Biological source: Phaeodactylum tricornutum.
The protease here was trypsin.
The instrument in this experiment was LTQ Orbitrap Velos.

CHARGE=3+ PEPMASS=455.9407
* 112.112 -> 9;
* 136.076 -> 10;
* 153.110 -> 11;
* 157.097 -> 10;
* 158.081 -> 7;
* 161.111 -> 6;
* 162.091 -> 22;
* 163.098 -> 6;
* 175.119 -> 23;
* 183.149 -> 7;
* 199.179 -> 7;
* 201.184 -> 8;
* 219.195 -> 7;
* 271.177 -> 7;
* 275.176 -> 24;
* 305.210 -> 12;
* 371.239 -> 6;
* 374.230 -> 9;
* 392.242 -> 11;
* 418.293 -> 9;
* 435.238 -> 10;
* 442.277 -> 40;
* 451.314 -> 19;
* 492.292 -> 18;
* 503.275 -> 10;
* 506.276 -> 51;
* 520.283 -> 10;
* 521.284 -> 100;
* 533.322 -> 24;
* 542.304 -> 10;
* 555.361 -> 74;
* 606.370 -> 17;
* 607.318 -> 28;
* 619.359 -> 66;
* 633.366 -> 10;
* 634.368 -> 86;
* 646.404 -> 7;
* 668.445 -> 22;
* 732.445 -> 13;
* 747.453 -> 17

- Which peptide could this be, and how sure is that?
  [iTRAQ8plex]-SQ[Deamidated]LILAM[Oxidation]LR
Match confidence: 99%
Alternative assignments: none in contention

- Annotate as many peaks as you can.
  521.284  b2
634.368  b3
555.361  y5-CH4SO
619.359  y5
506.276  y4
442.277  y4-CH4SO
175.119  y1
668.445  y6-CH4SO
747.453  b4
606.370  a3
732.445  y6
305.210  tag ion
392.242  b1
503.275  b2-H2O
435.238  y3
271.177  y2-NH3
371.239  y3-CH4SO

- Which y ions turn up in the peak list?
  y1, y3, y4, y5 and y6.

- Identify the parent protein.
  Acetyl-coa carboxylase (ACC1, B7G7S4), residues 911 to 919.

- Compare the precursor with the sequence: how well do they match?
  Referenced to the computed m/z of 455.9408, the error is -0.1 ppm.